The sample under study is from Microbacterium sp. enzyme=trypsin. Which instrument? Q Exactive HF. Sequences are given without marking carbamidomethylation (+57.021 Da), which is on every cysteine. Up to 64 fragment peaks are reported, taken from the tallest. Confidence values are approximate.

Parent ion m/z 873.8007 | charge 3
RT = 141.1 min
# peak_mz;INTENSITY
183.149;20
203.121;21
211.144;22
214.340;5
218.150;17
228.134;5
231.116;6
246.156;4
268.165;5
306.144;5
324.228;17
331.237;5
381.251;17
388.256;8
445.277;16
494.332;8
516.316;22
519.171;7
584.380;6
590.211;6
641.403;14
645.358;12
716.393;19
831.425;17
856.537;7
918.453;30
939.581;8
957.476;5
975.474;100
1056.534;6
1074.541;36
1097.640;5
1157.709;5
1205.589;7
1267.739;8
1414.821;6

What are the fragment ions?
218.150 = y2+ +AK, 331.237 = y3+ +I, 388.256 = y4+ +G, 445.277 = y5+ +G, 516.316 = y6+ +A, 645.358 = y7+ +E, 716.393 = y8+ +A, 831.425 = y9+ +D, 918.453 = y10+ +S, 975.474 = y11+ +G, 1074.541 = y12+ +V, 1205.589 = y13+ +M, 268.165 = b3+ +GIP, 381.251 = b4+ +L, 494.332 = b5+ +L, 641.403 = b6+ +F, 1267.739 = b12+, 1414.821 = b13+ +F, 957.476 = y11-H2O+, 1056.534 = y12-H2O+, 183.149 = internal IP-CO, 203.121 = internal MV-CO, 211.144 = internal IP, 228.134 = internal NI, 231.116 = internal MV, 306.144 = internal TGF, 324.228 = internal IPL, 584.380 = internal PLLFL

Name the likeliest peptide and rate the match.
GIPLLFLQNITGFMVGSDAEAGGIAK - 99%

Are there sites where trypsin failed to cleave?
No.

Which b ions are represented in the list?
b3, b4, b5, b6, b12 and b13.

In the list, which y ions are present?
y2, y3, y4, y5, y6, y7, y8, y9, y10, y11, y12 and y13.

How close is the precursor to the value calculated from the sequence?
Theory gives m/z 873.7999; the error is then +0.9 ppm.